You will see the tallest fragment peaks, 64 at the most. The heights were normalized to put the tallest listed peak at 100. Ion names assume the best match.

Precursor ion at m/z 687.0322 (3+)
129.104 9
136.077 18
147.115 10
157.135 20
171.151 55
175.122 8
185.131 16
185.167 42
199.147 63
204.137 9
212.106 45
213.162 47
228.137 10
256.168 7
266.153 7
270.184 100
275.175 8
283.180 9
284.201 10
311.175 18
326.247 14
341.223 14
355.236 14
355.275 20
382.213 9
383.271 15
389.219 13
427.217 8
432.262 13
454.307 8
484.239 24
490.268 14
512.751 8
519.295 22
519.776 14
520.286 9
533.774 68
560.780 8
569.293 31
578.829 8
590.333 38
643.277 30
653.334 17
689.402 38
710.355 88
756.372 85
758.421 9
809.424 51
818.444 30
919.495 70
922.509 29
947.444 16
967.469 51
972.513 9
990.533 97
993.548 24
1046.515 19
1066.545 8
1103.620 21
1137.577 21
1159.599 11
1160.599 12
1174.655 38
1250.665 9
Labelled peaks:
y1+	147.115
y2+	204.137
y3+	275.175
y4+	389.219
y5+	490.268
y6+	653.334
y7+	710.355
y8+	809.424
y9+	922.509
y10+	993.548
b6+	756.372
b7++	427.217
b8+	967.469
b8++	484.239
b9+	1066.545
b9++	533.774
b10+	1137.577
b10++	569.293
b11+	1250.665
y1-H2O+	129.104
b10-NH3++	560.780
int LVG	270.184
int VAL	284.201
int PNV	311.175
int ALVG	341.223
int PNVA	382.213
int VALV	383.271
immonium Y	136.077
First choice: RQENDLPNVALVGYTNAGK - firm, 99%
Mass error: +12.3 ppm
Intensity explained: 46%
Bonds covered: 13 of 18
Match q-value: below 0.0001
Another precursor seems to contribute: VLIVEDEENLAK (2+, m/z 686.38): b2+ 213.162, b3+ 326.247, y8+ 947.444, y9+ 1046.515, y10+ 1159.599

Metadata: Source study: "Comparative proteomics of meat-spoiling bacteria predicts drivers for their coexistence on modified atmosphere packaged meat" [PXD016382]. Recorded for this sample: material: bacterial cells; medium: meat simulation medium; time: exponential growth phase. The protein sample was treated with trypsin for digestion. Recorded with HCD fragmentation (instrument: Q Exactive HF-X).